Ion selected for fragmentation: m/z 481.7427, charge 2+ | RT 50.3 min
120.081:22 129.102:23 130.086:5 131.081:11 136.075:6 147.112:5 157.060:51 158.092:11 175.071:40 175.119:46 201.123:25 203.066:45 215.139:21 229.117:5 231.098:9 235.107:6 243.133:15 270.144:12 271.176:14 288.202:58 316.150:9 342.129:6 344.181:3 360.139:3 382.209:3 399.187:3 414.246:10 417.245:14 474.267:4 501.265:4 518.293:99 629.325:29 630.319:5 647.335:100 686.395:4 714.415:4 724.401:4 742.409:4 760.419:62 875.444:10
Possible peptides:
1. SDLETELR (99%)
Theoretical neutral mass: 961.4716 Da | Precursor error: -0.8 ppm | Matched intensity: 78% | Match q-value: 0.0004 | Protein: TANK-binding kinase 1-binding protein 1 (TBKBP1, A7MCY6) | Position in protein: 142-149 | Species: Homo sapiens | Observed mass: 961.471 Da | Order not fixed by the main ion series: none
Fragment ions:
120.081 22 none
129.102 23 none
130.086 5 none
131.081 11 none
136.075 6 none
147.112 5 none
157.060 51 none
158.092 11 y(1)-NH3
175.071 40 a(2)
175.119 46 y(1)
201.123 25 int(DL-CO)
203.066 45 b(2)
215.139 21 int(LE-CO)
229.117 5 int(DL)
231.098 9 int(ET)
235.107 6 none
243.133 15 int(LE)
270.144 12 none
271.176 14 y(2)-NH3
288.202 58 y(2)
316.150 9 b(3)
342.129 6 int(ETE-H2O)
344.181 3 int(LET)
360.139 3 int(ETE)
382.209 3 none
399.187 3 none
414.246 10 none
417.245 14 y(3)
474.267 4 none
501.265 4 y(4)-NH3
518.293 99 y(4)
629.325 29 y(5)-H2O
630.319 5 none
647.335 100 y(5)
686.395 4 none
714.415 4 none
724.401 4 none
742.409 4 y(6)-H2O
760.419 62 y(6)
875.444 10 y(7)

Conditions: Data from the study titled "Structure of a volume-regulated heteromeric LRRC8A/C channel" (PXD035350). Organisms in this study: Homo sapiens and Mus musculus. Proteins were proteolysed with trypsin. Recorded on Orbitrap Exploris 480.